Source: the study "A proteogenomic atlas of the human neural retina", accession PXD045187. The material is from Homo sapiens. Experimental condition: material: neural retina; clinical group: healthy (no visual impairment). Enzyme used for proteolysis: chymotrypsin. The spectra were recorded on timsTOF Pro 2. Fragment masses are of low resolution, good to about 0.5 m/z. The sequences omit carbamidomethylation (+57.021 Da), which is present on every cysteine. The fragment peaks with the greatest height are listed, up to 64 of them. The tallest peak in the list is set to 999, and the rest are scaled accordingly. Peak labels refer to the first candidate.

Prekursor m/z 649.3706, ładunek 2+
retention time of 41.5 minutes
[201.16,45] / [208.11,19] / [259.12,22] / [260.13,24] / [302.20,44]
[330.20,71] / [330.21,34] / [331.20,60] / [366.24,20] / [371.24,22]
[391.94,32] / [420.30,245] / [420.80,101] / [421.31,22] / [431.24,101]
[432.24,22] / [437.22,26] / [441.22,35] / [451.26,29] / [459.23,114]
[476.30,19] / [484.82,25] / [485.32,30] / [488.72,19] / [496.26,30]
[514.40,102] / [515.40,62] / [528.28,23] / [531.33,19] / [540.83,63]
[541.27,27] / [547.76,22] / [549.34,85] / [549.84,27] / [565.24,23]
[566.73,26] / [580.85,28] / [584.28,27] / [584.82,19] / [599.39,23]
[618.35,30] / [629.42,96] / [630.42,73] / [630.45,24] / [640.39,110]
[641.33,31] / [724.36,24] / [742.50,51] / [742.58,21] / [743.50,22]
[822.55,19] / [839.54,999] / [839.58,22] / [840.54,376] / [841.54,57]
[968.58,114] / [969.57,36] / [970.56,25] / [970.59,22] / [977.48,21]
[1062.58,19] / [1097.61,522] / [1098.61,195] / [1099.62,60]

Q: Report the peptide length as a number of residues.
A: 11 amino acid residues.

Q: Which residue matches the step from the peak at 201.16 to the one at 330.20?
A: A residue mass of 129.04, that of glutamate (E), matches the observed gap of 129.04.

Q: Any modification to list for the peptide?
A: No, there is none to report.

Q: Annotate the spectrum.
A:
514.40: y4
629.42: y5
742.50: y6
839.54: y7
420.30: y7(2+)
968.58: y8
484.82: y8(2+)
1097.61: y9
549.34: y9(2+)
201.16: b2
330.20: b3
459.23: b4
822.55: y7-17
441.22: b4-18
302.20: a3
431.24: a4
528.28: a5
640.39: p-18(2+)
969.57: y8 isotope
1098.61: y9 isotope

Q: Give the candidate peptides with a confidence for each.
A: {"TVEEPLDLIRL": 0.99}

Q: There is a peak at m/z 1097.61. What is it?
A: The peak at m/z 1097.61 belongs to y9, i.e. the last 9 residues (EEPLDLIRL), charge 1+.

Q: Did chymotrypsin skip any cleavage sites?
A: Yes: after L6 and L8 (2 in all).

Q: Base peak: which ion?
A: Assignment for m/z 839.54: y7, i.e. the last 7 residues (PLDLIRL), charge 1+.

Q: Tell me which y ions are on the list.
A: y4, y5, y6, y7, y8 and y9.